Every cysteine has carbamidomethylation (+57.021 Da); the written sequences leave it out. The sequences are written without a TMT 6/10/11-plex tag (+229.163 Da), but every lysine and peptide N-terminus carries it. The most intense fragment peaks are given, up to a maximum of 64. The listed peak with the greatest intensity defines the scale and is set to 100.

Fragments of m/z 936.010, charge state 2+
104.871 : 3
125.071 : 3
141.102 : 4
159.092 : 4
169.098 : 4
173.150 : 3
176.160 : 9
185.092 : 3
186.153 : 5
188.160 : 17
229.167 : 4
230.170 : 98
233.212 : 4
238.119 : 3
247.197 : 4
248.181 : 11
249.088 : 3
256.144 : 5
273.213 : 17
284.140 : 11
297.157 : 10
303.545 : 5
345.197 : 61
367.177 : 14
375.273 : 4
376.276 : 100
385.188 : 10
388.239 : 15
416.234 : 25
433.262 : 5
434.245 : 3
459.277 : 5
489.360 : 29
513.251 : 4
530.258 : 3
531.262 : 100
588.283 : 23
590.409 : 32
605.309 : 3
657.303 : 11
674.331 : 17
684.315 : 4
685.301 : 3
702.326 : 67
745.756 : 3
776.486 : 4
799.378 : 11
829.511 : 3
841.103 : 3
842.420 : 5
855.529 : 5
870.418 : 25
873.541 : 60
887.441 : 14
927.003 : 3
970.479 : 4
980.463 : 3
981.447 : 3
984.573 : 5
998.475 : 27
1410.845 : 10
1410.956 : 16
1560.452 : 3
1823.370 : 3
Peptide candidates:
- DADGNPAQPWTIK - very high
Modifications: only the fixed ones
Calculated mass: 1869.9991 Da
Matched intensity: 81%
Backbone bonds with an ion: 12 of 12
Stretches of unproven order: none
Assignments:
| m/z | ion |
|---|---|
| 376.276 | y1+ |
| 531.262 | b3+ |
| 230.170 | whole tag |
| 702.326 | b5+ |
| 345.197 | b1+ |
| 873.541 | y5+ |
| 590.409 | y3+ |
| 489.360 | y2+ |
| 998.475 | b8+ |
| 416.234 | b2+ |
| 870.418 | b7+ |
| 588.283 | b4+ |
| 674.331 | a5+ |
| 388.239 | a2+ |
| 367.177 | int PWT-H2O |
| 799.378 | b6+ |
| 284.140 | int PW |
| 297.157 | int PAQ |
| 385.188 | int PWT |
| 984.573 | y6-NH3+ |
| 842.420 | a7+ |
| 855.529 | y5-H2O+ |
| 256.144 | int PW-CO |
| 159.092 | imm. W |
| 970.479 | a8+ |
| 169.098 | int PA |
| 776.486 | y4+ |
| 684.315 | b5-H2O+ |
| 141.102 | int PA-CO |
| 513.251 | b3-H2O+ |
| 685.301 | b5-NH3+ |
| 980.463 | b8-H2O+ |
| 981.447 | b8-NH3+ |
| 927.003 | p-H2O++ |

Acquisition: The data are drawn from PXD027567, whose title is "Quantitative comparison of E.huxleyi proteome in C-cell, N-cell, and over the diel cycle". Sampled organism(s): Emiliania huxleyi. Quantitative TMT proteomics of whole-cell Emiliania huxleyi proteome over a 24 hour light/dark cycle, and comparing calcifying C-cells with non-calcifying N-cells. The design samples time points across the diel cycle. Cleaved with trypsin. MS/MS on Q Exactive HF, fragmentation by HCD.